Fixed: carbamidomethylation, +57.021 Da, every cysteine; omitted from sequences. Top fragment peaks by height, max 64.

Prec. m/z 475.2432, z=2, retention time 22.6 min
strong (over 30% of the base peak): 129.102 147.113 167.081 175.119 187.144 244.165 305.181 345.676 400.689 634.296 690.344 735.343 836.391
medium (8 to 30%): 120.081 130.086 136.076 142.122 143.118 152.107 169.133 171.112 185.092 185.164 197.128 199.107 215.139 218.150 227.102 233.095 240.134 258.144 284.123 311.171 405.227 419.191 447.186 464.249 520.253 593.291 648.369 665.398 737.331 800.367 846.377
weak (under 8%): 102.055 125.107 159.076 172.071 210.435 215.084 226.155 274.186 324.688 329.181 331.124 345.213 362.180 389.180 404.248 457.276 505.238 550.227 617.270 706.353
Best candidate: LTTNDMVR
Probability correct: 0.99
Elemental formula: C38H68N12O14S | Monoisotopic mass: 948.4699 Da | Mass error: +2.1 ppm | Share of listed intensity explained: 29% | Cleavages seen: 7 of 7 | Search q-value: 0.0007 | Protein: Calcium-binding mitochondrial carrier protein Aralar1-like (LOC116308297, A0A6P8J4E0) | Protein positions: 433-440 | Residues the ladder does not order: none
Ion assignments: [(735.343, "y6"), (836.391, "y7"), (187.144, "a2"), (634.296, "y5"), (175.119, "y1"), (215.139, "b2"), (405.227, "y3"), (520.253, "y4"), (197.128, "b2-H2O"), (274.186, "y2"), (617.270, "y5-NH3"), (331.124, "TND internal")]

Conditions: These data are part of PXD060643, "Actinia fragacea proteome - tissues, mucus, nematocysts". The sample analysed here came from Actinia fragacea. The sample: material: nematocysts; extract: SDT buffer protein extract, trypsin digest. Proteins were subjected to digestion with trypsin. Instrument used: Q Exactive HF.